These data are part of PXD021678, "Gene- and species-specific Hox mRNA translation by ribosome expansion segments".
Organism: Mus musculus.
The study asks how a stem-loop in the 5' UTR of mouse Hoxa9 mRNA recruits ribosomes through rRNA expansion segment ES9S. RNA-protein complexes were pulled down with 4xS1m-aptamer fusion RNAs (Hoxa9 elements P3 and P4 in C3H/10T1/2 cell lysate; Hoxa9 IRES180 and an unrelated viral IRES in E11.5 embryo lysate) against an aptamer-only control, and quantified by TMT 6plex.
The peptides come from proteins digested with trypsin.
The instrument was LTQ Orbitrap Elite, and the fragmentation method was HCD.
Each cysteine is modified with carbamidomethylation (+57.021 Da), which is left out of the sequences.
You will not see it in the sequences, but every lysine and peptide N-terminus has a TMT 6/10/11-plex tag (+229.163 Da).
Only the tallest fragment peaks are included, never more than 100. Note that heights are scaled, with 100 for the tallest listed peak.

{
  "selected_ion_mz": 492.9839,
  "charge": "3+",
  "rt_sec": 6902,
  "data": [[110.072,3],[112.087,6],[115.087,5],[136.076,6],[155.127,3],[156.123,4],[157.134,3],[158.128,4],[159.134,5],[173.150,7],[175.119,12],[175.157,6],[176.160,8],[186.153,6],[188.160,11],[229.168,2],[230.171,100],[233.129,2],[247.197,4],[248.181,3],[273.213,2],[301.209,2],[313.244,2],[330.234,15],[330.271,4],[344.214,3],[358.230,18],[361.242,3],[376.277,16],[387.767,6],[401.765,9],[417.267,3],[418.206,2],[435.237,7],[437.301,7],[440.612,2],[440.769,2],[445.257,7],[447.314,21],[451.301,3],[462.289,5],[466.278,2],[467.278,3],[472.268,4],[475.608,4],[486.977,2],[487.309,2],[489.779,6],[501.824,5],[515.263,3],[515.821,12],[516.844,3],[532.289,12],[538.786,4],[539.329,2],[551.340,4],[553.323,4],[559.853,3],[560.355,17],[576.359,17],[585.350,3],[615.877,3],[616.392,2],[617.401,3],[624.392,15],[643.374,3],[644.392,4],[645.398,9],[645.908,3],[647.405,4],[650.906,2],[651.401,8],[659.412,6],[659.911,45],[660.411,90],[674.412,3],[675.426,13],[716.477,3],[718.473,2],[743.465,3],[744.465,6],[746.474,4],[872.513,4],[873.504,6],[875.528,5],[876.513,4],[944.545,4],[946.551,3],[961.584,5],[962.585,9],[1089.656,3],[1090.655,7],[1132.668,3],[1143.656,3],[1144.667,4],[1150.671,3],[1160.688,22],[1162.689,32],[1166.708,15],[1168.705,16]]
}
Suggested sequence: QSKVEAK
Assignment confidence: 99%
Molecular formula: C57[13C]12H120N13[15N]3O18
Calculated mass: 1475.9280 Da
Bond coverage: 6 of 6
Protein match: Lupus La protein homolog (Ssb, P32067)
Identified fragments: 230.171 cleaved tag; 330.234 a1; 358.230 b1; 376.277 y1; 401.765 b3++; 417.267 a2; 445.257 b2; 447.314 y2; 451.301 b4++; 486.977 prec-H2O+++; 487.309 prec-NH3+++; 515.821 b5++; 516.844 y5++; 551.340 b6++; 560.355 y6++; 576.359 y3; 675.426 y4